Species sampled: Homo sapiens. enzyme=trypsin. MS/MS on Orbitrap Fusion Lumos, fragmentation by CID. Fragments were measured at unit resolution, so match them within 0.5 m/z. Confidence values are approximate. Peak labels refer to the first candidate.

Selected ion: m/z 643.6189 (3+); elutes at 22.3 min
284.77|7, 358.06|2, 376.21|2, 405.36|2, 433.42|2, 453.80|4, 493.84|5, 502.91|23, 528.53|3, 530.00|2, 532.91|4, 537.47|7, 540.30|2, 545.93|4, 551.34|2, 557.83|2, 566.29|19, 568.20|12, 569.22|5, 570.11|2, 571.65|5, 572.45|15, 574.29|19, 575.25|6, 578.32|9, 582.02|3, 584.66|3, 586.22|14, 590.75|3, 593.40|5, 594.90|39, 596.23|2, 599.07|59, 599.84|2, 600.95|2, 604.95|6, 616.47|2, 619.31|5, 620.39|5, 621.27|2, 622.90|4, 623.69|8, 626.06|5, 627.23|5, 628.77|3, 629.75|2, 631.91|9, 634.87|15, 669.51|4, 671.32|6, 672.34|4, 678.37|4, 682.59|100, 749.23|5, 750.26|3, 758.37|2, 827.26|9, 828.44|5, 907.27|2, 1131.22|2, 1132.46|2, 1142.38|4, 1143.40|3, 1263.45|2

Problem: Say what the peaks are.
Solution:
- 568.20: y5
- 284.77: y5²⁺
- 749.23: y6
- 586.22: y10²⁺
- 678.37: y12²⁺
- 574.29: b3
- 671.32: b4
- 590.75: b9²⁺
- 453.80: y9-H3PO4²⁺
- 537.47: y10-H3PO4²⁺
- 827.26: b6-H3PO4
- 1263.45: b10-H3PO4
- 502.91: y9²⁺ or b7-H2O²⁺
- 569.22: y5 isotope
- 575.25: b3 isotope
- 750.26: y6 isotope
- 828.44: b6-H3PO4 isotope

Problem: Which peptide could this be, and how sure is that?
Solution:
#1 (tmt)-TQDPSS(ph)PGTT(ph)PPQAR (90%)
#2 (tmt)-TQDPSS(ph)PGT(ph)TPPQAR (10%)
The peaks do not settle the modification site.